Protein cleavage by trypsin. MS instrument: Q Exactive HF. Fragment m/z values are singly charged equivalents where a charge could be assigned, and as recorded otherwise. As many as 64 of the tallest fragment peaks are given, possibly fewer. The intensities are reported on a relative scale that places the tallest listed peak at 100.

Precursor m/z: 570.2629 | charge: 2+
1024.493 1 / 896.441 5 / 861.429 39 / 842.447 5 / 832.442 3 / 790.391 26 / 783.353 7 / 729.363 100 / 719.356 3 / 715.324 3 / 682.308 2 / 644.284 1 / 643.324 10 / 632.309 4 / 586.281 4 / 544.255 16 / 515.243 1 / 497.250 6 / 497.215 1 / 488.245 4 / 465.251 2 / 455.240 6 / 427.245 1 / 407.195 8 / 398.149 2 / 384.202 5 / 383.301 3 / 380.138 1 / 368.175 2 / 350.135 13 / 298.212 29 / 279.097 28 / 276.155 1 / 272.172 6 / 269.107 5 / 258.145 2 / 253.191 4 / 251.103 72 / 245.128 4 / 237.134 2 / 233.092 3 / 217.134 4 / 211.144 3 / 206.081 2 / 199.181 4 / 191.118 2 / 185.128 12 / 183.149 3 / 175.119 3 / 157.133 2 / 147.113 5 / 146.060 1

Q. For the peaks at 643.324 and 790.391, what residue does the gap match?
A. The step is 147.067; phenylalanine (F) has residue mass 147.068 and matches it.

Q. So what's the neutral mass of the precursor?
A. M = (m/z − 1.00728) × 2 = 1138.511 Da.

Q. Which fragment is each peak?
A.
147.113,y1
276.155,y2
407.195,y3
544.255,y4
643.324,y5
790.391,y6
861.429,y7
1024.493,y8
279.097,b2
350.135,b3
497.215,b8++
258.145,y2-H2O
715.324,b6-H2O
251.103,a2
237.134,internal VH
269.107,internal HM
368.175,internal VHM
380.138,internal HME-H2O
384.202,internal FVH
398.149,internal HME
455.240,internal AFVH
515.243,internal FVHM

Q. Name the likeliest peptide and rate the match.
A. DYAFVHMEK, probability 99%

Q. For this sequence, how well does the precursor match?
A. The expected m/z is 570.2631, making the error -0.4 ppm.

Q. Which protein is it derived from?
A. RNA-binding protein 14 (Rbm14, Q8C2Q3), residues 113 to 121; the same sequence is also encoded elsewhere (other genes: 1).

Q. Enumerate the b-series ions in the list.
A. b2, b3 and b8.